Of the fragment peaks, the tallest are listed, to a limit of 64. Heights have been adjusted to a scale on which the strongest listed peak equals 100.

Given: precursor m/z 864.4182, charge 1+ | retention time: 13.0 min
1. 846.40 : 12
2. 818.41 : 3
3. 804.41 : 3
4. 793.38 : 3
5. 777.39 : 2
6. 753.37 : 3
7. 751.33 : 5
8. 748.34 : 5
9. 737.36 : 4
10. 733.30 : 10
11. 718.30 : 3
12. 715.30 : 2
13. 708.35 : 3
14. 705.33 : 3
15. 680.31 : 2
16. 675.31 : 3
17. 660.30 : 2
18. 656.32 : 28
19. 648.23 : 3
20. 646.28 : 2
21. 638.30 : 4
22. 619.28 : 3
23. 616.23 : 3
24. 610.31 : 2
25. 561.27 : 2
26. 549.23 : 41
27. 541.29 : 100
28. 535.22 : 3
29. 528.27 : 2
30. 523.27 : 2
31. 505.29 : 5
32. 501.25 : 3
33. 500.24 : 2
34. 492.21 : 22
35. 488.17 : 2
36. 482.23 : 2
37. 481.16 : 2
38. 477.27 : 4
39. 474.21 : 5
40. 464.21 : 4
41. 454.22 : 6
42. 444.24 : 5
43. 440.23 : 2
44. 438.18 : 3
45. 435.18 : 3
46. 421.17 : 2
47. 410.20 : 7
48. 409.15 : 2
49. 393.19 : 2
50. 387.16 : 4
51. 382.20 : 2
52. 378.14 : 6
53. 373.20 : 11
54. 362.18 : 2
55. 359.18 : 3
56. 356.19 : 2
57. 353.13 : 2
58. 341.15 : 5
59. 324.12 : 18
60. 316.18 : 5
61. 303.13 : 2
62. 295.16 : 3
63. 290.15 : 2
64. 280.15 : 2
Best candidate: AHDPAGPSL
Confidence in the match: near certain
PTMs: none
Theoretical neutral mass: 863.4137 Da
Explained intensity: 67%
Bond coverage: 8 of 8
Protein's organism: Homo sapiens
Neutral mass: 863.411 Da
Marked peaks:
y3 316.18
b3 324.12
y4 373.20
PAGPS internal 410.20
b4 421.17
y5 444.24
b5-H2O 474.21
b5 492.21
y6-H2O 523.27
y6 541.29
b6 549.23
y7-H2O 638.30
b7 646.28
y7 656.32
a8 705.33
b8-H2O 715.30
b8 733.30
y8 793.38
precursor-H2O 846.40

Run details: The material is from Homo sapiens. Sample conditions: material: pleural effusion cells; clinical group: epithelioid malignant pleural mesothelioma; extract: HLA class I peptides (W6/32 immunoprecipitation). Protease treatment was omitted before the peptides were measured. Spectra were acquired on Bruker Daltonics timsTOF series.